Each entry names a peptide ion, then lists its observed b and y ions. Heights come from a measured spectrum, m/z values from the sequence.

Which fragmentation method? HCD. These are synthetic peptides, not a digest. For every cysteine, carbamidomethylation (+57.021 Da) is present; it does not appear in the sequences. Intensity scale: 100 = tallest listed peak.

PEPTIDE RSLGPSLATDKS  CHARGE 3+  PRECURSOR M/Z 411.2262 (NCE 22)
106.050 5 y1
225.613 3 y4²⁺
234.145 8 y2
256.153 4 b5²⁺
261.132 15 y5²⁺
299.669 15 b6²⁺
317.674 7 y6²⁺
349.172 12 y3
356.211 10 b7²⁺
357.224 5 b3
391.730 6 b8²⁺
409.716 6 y8²⁺
414.246 60 b4
438.227 1 y9²⁺
442.253 1 b9²⁺
450.219 63 y4
494.769 1 y10²⁺
521.257 100 y5
598.331 84 b6
634.341 18 y6
711.415 41 b7
721.373 18 y7
782.452 3 b8
998.527 2 b10

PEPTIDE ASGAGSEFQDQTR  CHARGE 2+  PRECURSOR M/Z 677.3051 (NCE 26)
159.076 6 b2
175.119 9 y1
216.098 16 b3
276.167 13 y2
287.135 27 b4
344.156 10 b5
404.225 13 y3
431.188 6 b6
462.215 2 y7²⁺
505.731 4 y8²⁺
519.252 33 y4
534.241 12 y9²⁺
560.231 11 b7
569.760 17 y10²⁺
598.271 52 y11²⁺
641.787 26 y12²⁺
647.311 38 y5
707.299 5 b8
794.379 71 y6
835.358 6 b9
923.422 42 y7
950.385 4 b10
1010.454 37 y8
1067.475 100 y9
1078.444 2 b11
1138.512 7 y10
1179.491 1 b12
1195.534 14 y11

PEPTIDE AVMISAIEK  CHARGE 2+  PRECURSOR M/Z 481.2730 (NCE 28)
147.113 2 y1
171.113 36 b2
276.155 4 y2
302.153 10 b3
389.239 3 y3
396.220 13 y7²⁺
415.237 1 b4
445.754 2 y8²⁺
460.277 4 y4
502.269 1 b5
547.309 39 y5
573.307 1 b6
660.393 39 y6
791.433 100 y7
890.502 2 y8

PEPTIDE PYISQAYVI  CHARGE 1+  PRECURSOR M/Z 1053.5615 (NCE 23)
261.123 4 b2
374.207 9 b3
461.239 5 b4
589.298 21 b5
593.329 5 y5
660.335 51 b6
680.361 4 y6
823.398 73 b7
922.467 100 b8

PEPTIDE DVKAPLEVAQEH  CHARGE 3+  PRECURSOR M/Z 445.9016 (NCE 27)
156.077 57 y1
215.103 8 b2
242.611 8 y4²⁺
256.147 9 b5²⁺
285.119 24 y2
292.145 16 y5²⁺
312.689 4 b6²⁺
343.198 4 b3
377.211 9 b7²⁺
413.178 19 y3
414.235 40 b4
426.745 1 b8²⁺
461.735 6 y8²⁺
484.215 100 y4
497.254 3 y9²⁺
511.287 37 b5
526.293 2 b10²⁺
561.301 16 y10²⁺
583.283 55 y5
624.372 37 b6
712.326 19 y6
753.414 45 b7
825.410 1 y7
852.483 2 b8
922.463 2 y8
993.500 1 y9

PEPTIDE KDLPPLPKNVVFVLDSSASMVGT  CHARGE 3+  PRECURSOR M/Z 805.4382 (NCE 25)
120.066 32 y1
177.087 39 y2
276.155 24 y3
276.163 24 b5²⁺
357.213 38 b3
664.403 61 b6
674.903 35 b12²⁺
724.437 78 b13²⁺
780.979 63 b14²⁺
838.493 50 b15²⁺
882.009 21 b16²⁺
925.525 45 b17²⁺
961.043 63 b18²⁺
1004.559 100 b19²⁺
1070.080 90 b20²⁺
1119.614 74 b21²⁺

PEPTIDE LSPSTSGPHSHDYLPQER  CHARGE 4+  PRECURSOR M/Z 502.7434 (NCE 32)
175.119 17 y1
201.123 30 b2
265.140 30 y4²⁺
304.162 2 y2
432.220 7 y3
529.273 100 y4
572.773 2 y9²⁺
573.288 3 b6
603.283 25 y16³⁺
632.294 3 y17³⁺
641.302 7 y10²⁺
642.357 9 y5
689.829 3 y11²⁺
718.339 9 y12²⁺
761.855 13 y13²⁺
805.420 13 y6
812.379 22 y14²⁺
855.895 39 y15²⁺
920.447 10 y7
1057.506 2 y8
1144.538 3 y9

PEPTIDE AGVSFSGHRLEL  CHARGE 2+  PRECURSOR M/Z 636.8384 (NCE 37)
129.066 7 b2
132.102 18 y1
228.134 19 b3
315.166 12 b4
362.709 3 y6²⁺
374.229 1 y3
406.225 11 y7²⁺
450.228 4 b9²⁺
479.759 9 y8²⁺
506.770 1 b10²⁺
523.275 15 y9²⁺
530.330 14 y4
571.291 4 b11²⁺
572.809 3 y10²⁺
601.320 3 y11²⁺
667.389 16 y5
724.410 47 y6
811.442 100 y7
899.448 3 b9
958.510 48 y8
1045.542 76 y9
1144.611 3 y10
1201.632 2 y11